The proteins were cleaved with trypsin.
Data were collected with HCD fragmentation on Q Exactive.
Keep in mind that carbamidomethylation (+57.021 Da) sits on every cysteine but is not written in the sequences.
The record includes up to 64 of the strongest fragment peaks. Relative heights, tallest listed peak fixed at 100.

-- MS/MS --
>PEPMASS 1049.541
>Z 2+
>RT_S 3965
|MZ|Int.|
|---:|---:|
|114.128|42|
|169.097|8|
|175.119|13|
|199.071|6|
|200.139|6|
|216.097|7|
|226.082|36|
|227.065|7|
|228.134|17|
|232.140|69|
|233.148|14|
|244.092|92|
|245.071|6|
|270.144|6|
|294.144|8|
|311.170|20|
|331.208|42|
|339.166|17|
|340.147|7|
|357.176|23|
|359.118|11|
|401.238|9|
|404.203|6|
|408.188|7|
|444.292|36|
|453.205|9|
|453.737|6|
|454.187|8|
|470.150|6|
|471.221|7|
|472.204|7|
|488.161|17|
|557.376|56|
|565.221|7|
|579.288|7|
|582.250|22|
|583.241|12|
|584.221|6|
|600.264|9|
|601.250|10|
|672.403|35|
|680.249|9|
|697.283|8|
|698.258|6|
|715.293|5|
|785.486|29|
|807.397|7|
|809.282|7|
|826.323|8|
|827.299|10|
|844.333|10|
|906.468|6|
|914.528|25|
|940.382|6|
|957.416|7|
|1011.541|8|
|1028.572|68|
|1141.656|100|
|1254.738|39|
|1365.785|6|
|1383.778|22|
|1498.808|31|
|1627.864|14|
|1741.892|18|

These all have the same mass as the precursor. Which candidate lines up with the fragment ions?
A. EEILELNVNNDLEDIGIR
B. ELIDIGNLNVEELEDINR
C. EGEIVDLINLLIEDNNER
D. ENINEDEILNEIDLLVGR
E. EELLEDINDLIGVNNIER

D, which is ENINEDEILNEIDLLVGR. Match counts for b and y ions: 2 for A, 1 for B, 1 for C, 22 for D and 2 for E.

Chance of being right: 99%
Matched peaks: 1141.656 is y10, 244.092 is b2, 232.140 is y2, 1028.572 is y9, 557.376 is y5, 331.208 is y3, 1254.738 is y11, 226.082 is b2-18, 444.292 is y4, 672.403 is y6, 1498.808 is y13, 785.486 is y7, 914.528 is y8, 357.176 is b3, 1383.778 is y12, 582.250 is b5-18, 1741.892 is y15, 339.166 is b3-18, 488.161 is int(NEDE), 228.134 is int(NI), 1627.864 is y14, 175.119 is y1, 359.118 is int(NED), 827.299 is b7-17, 844.333 is b7, 453.205 is b4-18, 600.264 is b5, 1011.541 is y9-17, 697.283 is b6-18, 826.323 is b7-18, 957.416 is b8, 471.221 is b4, 216.097 is a2, 472.204 is int(INED), 340.147 is b3-17, 227.065 is b2-17, 698.258 is b6-17, 940.382 is b8-17, 200.139 is int(NI-28), 715.293 is b6